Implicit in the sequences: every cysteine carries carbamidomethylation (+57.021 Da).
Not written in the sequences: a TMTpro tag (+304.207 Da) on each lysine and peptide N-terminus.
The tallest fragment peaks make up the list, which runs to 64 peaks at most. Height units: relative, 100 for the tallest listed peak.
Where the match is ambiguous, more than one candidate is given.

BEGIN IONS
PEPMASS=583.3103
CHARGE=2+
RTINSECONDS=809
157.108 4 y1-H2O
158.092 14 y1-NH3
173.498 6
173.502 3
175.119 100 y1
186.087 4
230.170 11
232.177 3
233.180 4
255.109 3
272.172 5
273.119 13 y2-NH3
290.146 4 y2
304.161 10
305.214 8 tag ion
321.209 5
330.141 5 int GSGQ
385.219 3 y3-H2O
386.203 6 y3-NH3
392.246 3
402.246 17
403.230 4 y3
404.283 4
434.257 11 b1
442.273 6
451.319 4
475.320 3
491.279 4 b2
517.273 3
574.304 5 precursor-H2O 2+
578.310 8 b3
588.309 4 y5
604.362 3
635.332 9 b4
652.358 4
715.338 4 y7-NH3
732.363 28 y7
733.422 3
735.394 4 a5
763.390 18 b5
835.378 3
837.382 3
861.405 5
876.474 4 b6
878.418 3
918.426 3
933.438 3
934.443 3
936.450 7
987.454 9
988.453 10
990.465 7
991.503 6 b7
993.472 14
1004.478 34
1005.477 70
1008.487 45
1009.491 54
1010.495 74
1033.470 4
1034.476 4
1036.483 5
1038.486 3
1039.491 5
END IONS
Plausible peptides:
1) EGSGQLDR - firm
PTMs: only the fixed ones | Molecular formula: C41[13C]7H81N13[15N]2O18 | Theoretical neutral mass: 1164.6060 Da | Matched intensity: 36% | Cleavages seen: 7 of 7 | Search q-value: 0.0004 | Stretches of unproven order: none

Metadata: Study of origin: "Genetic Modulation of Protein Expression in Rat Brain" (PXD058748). The sample derives from Rattus norvegicus. Proteolysis: trypsin. Fragmentation: HCD; instrument: Orbitrap Fusion.